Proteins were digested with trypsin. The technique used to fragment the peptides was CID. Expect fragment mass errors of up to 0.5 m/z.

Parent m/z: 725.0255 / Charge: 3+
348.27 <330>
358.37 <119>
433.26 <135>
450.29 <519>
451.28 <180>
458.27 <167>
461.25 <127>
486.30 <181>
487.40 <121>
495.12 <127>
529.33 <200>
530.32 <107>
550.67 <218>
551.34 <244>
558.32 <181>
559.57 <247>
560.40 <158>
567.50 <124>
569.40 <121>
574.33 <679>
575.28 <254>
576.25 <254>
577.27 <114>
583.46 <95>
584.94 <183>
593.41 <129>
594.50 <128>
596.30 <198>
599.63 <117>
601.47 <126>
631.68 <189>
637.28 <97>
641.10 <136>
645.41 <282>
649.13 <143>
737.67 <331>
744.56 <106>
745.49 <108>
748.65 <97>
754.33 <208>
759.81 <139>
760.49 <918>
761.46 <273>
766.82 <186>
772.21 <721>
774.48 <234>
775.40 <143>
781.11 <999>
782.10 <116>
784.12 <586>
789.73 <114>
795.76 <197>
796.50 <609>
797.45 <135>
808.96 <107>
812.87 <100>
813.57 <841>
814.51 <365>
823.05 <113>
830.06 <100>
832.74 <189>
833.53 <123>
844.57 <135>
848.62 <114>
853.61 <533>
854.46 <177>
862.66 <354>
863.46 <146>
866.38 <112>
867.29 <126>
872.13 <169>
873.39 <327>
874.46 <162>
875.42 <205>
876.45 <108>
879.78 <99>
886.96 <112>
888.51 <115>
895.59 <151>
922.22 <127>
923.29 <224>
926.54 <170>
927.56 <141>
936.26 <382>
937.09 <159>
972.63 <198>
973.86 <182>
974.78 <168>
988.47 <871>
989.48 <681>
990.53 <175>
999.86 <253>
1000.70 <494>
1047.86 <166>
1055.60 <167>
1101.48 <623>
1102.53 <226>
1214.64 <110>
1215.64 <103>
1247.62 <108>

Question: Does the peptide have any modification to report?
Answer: Yes, this peptide has oxidation on M2.

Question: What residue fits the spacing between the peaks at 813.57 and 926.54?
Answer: That is a gap of 112.97, so it matches leucine or isoleucine (L/I) (residue mass 113.08).

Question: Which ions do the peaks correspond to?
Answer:
y3 +FQR 450.29
y6 +LSY 813.57
y7 +L 926.54
y8 +E 1055.60
b3 +RM[+15.9949]E 433.26
b5 +VI 645.41
b6 +E 774.48
b7 +N 888.51
b10 +TEE 1247.62
b12^2+ +LL 737.67
b13^2+ +S 781.11
b14^2+ +Y 862.66
b15^2+ +F 936.26
b14-H2O^2+ 853.61
y3 M+1 451.28
b6 M+1 775.40
y6 M+1 814.51

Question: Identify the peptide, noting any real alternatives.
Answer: RM[+15.9949]EVIENTEELLSYFQR
How sure: 0.99
Other candidates: none found

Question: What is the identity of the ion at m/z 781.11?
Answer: m/z 781.11 corresponds to b13^2+, i.e. the first 13 residues (RMEVIENTEELLS), charge 2+.

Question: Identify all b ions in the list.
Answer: b3, b5, b6, b7, b10, b12, b13, b14 and b15.

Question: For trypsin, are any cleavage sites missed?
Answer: Yes, 1; the enzyme did not cut after R1.